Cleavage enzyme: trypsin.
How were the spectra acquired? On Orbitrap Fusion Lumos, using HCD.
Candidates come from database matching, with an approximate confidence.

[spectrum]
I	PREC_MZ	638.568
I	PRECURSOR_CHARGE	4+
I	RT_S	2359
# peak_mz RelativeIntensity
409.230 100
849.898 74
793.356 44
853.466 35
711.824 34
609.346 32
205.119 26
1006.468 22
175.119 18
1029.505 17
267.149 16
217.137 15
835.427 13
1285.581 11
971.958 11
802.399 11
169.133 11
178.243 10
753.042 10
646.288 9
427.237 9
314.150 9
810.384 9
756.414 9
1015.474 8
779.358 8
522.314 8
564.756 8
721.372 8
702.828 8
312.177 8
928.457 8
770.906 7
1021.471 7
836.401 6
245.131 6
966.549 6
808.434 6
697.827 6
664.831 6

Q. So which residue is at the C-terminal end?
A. That is arginine (R).

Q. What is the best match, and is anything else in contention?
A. FFTREPQDTYHYLPFSLPHR [confident]

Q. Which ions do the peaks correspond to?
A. y1 (175.119), y3(2+) (205.119), a2 (267.149), y2 (312.177), y3 (409.230), y7(2+) (427.237), y4 (522.314), y5 (609.346), b11(2+) (711.824), y18(3+) (753.042), y6 (756.414), b12(2+) (793.356), b13(2+) (849.898), y7 (853.466), y8 (966.549), b15(2+) (971.958), b16-H2O(2+) (1006.468), b16(2+) (1015.474), b8 (1021.471), b10 (1285.581)

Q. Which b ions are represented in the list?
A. b8, b10, b11, b12, b13, b15 and b16.

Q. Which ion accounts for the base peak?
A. m/z 409.230 = y3; the last 3 residues (PHR), charge 1+.

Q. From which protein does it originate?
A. Clusterin (CLU, P10909), residues 195 to 214.

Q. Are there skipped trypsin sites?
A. Total missed: 1 (after R4).